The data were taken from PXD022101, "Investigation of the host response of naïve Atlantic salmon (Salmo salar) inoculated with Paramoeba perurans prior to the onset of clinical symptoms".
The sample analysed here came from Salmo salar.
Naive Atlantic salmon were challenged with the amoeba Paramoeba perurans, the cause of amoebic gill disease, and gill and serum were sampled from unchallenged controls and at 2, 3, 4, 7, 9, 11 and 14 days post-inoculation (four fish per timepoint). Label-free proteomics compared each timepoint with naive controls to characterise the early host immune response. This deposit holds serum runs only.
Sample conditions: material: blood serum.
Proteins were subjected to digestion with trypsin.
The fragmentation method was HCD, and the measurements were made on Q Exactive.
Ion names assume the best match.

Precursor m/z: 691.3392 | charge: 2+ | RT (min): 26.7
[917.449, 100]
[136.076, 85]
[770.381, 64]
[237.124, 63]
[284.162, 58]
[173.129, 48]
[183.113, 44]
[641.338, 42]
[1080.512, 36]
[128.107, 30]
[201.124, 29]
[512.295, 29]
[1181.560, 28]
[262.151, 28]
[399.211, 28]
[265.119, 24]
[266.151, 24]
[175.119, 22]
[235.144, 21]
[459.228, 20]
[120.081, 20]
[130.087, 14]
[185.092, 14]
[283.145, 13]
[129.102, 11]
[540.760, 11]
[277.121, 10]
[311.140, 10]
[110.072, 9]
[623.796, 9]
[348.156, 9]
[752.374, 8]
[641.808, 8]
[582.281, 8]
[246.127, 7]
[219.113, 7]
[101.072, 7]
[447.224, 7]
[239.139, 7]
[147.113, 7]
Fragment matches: 175.12 (y1 +R), 262.15 (y2 +S), 399.21 (y3 +H), 512.30 (y4 +L), 641.34 (y5 +E), 770.38 (y6 +E), 917.45 (y7 +F), 459.23 (y7²⁺), 1080.51 (y8 +Y), 540.76 (y8²⁺), 1181.56 (y9 +T), 641.81 (y10²⁺ +T), 201.12 (b2 +VT), 752.37 (y6-H2O), 582.28 (y9-H2O²⁺), 183.11 (b2-H2O), 284.16 (b3-H2O), 447.22 (b4-H2O), 173.13 (a2), 237.12 (int. TY-CO), 265.12 (int. TY), 277.12 (int. FE), 283.15 (int. YF-CO), 311.14 (int. YF), 110.07 (H immonium), 120.08 (F immonium), 136.08 (Y immonium)
Top candidate: VTTYFEELHSR, very strong
Modified residues: none
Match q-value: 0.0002
Species: Salmo salar
Order not shown by the fragments: none